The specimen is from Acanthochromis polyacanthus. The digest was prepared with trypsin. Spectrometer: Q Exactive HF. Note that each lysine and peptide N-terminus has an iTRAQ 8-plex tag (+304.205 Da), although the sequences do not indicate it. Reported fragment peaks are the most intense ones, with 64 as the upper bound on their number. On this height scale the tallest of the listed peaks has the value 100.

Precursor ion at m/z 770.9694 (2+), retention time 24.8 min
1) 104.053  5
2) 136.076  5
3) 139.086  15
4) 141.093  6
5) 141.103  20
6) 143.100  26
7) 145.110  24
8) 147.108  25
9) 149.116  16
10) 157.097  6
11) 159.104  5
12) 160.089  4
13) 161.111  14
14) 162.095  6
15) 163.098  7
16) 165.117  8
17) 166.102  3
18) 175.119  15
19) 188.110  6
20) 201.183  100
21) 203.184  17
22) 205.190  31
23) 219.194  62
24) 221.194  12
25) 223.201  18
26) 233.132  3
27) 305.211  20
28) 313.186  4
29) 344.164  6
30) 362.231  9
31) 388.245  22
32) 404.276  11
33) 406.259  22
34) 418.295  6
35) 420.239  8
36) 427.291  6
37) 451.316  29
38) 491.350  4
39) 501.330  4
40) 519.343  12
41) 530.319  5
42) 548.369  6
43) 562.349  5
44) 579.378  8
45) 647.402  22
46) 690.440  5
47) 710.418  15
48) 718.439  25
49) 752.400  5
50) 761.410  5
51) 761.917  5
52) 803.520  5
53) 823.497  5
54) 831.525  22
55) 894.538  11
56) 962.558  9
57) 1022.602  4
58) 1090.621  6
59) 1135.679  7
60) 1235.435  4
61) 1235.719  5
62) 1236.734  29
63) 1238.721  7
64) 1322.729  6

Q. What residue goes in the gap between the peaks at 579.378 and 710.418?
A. Observed difference: 131.040. Matching residue: methionine (M). Residue mass: 131.040.

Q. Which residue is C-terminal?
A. That is lysine (K).

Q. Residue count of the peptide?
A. Residues: 8.

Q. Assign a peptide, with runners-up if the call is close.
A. TLQAIMQK, 0.99

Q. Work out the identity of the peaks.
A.
y1: 451.32
y2: 579.38
y3: 710.42
y4: 823.50
y5: 894.54
y6: 1022.60
y7: 1135.68
b1: 406.26
b2: 519.34
b3: 647.40
b4: 718.44
b5: 831.53
b6: 962.56
b7: 1090.62
y2-NH3: 562.35
b2-H2O: 501.33
a2: 491.35
a4: 690.44
int. LQA: 313.19
immonium M: 104.05
whole tag: 305.21

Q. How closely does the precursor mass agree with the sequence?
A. Against the calculated m/z of 770.9707, the error is -1.7 ppm.